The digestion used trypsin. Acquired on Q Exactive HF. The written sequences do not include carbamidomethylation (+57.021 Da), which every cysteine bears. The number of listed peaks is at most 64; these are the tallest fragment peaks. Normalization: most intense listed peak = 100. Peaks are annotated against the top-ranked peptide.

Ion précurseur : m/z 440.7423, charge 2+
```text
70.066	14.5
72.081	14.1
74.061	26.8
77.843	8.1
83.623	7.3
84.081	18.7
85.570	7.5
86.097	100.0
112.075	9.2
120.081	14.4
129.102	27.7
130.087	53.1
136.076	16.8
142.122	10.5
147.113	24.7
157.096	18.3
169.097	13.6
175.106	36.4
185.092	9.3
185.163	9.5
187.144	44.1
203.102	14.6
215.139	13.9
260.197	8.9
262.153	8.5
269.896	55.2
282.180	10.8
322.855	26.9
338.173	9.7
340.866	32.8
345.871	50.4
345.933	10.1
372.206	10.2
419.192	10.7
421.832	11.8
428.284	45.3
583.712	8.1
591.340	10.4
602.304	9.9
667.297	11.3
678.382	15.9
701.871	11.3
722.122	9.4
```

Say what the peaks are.
147.113: y1
260.197: y2
428.284: y4
678.382: y6
203.102: b2
129.102: y1-18
130.087: y1-17
185.092: b2-18
74.061: a1
175.106: a2
169.097: int PA
282.180: int PAI
419.192: int SYPA
70.066: imm P
84.081: imm K-17
86.097: imm L/I
136.076: imm Y

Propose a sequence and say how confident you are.
TTSYPAIK
Certainty: very high
Lower-ranked matches: none found

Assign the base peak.
The peak at m/z 86.097 comes from imm L/I, that is, the immonium ion of leucine or isoleucine.

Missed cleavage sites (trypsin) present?
None were missed.

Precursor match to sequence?
The theoretical value, m/z 440.7424, yields a relative error of -0.2 ppm.

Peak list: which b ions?
b2.